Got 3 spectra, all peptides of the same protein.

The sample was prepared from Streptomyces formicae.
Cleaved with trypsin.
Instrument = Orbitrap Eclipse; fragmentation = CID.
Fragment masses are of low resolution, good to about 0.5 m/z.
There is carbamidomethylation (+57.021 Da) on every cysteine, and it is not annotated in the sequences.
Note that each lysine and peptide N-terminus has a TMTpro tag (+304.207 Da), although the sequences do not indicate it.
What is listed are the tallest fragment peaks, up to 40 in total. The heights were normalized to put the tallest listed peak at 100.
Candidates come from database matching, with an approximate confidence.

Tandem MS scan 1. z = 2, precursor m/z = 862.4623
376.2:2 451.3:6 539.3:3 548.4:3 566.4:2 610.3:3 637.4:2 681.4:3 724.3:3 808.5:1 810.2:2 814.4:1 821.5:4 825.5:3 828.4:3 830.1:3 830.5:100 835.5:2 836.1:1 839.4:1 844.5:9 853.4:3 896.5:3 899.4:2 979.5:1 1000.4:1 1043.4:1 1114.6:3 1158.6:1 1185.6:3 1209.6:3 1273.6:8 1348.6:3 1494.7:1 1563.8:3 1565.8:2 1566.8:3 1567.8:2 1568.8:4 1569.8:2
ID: AYAAM[Oxidation]ATSADK
Confidence in the match: 0.99
Peak assignments: 451.3 is y1 | 566.4 is y2 | 637.4 is y3 | 724.3 is y4 | 825.5 is y5 | 896.5 is y6 | 1114.6 is y8 | 1185.6 is y9 | 1348.6 is y10 | 376.2 is b1 | 539.3 is b2 | 610.3 is b3 | 681.4 is b4 | 828.4 is b5 | 899.4 is b6 | 1158.6 is b9 | 1273.6 is b10 | 548.4 is y2-H2O | 808.5 is y5-NH3

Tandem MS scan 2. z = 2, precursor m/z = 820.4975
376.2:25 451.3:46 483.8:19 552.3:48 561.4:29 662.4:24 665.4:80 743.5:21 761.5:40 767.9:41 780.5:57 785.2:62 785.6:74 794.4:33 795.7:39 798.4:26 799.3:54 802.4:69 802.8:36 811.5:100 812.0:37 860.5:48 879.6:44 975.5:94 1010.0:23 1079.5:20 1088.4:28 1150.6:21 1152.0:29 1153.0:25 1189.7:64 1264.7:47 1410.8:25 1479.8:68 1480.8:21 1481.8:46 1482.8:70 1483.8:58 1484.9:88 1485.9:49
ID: AGQTVVDITK
Confidence in the match: 0.99
Peak assignments: 451.3 is y1 | 552.3 is y2 | 665.4 is y3 | 780.5 is y4 | 879.6 is y5 | 1079.5 is y7 | 1264.7 is y9 | 376.2 is b1 | 561.4 is b3 | 662.4 is b4 | 761.5 is b5 | 860.5 is b6 | 975.5 is b7 | 1088.4 is b8 | 1189.7 is b9 | 743.5 is b5-H2O | 811.5 is precursor-H2O²⁺

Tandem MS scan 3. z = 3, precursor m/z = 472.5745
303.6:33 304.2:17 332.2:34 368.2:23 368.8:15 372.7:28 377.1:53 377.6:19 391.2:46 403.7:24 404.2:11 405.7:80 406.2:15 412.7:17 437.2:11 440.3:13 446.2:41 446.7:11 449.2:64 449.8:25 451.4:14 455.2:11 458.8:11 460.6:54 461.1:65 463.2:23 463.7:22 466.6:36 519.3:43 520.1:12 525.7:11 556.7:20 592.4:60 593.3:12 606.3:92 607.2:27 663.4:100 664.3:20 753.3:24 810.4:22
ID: SAEAFSQSER
Confidence in the match: 0.99
Peak assignments: 304.2 is y2 | 391.2 is y3 | 519.3 is y4 | 606.3 is y5 | 303.6 is y5²⁺ | 753.3 is y6 | 377.1 is y6²⁺ | 412.7 is y7²⁺ | 463.2 is b2 | 592.4 is b3 | 663.4 is b4 | 810.4 is b5 | 405.7 is b5²⁺ | 449.2 is b6²⁺ | 556.7 is b8²⁺ | 440.3 is b6-H2O²⁺ | 466.6 is precursor-H2O³⁺ | 520.1 is y4+i | 593.3 is b3+i | 607.2 is y5+i | 664.3 is b4+i

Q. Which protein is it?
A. Dihydroxy-acid dehydratase (ilvD, A0A291QDH3).

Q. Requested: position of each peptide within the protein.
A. AGQTVVDITK (237-246), SAEAFSQSER (393-402), AYAAMATSADK (597-607).

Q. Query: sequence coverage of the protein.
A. The peptides include 31 of the 617 residues of the protein (5%).